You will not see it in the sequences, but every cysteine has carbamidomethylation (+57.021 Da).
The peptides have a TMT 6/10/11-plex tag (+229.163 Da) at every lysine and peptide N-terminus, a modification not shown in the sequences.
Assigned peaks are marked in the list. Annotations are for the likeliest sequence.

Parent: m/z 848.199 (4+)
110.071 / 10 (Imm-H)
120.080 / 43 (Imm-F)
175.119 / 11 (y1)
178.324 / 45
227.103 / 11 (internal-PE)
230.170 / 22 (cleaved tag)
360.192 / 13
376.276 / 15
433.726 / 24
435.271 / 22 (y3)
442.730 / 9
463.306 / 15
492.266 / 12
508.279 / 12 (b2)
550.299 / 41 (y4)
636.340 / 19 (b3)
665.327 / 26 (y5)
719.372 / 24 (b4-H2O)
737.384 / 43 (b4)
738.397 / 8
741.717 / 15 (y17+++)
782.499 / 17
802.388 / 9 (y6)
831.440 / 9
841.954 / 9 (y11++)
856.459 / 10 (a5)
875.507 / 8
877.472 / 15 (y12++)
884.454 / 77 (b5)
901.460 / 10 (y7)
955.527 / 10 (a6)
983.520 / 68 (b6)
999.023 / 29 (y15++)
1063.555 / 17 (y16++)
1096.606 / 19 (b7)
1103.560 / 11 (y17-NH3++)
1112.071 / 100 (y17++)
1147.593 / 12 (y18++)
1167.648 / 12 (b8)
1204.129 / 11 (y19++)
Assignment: FMQTFVLAPEGSVANKFYVHN(deam)DIFR (confidence 0.99)
Bonds covered: 17 of 24
Protein: Ras GTPase-activating protein-binding protein 1 (G3BP1, Q13283)
Stretches of unproven order: F1-M2, G11-V13, N15-Y18, I23-F24

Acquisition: Organism: Homo sapiens. Recorded for this sample: material: cultured cells. Cleaved with trypsin. Data were collected with HCD fragmentation on Orbitrap Fusion Lumos.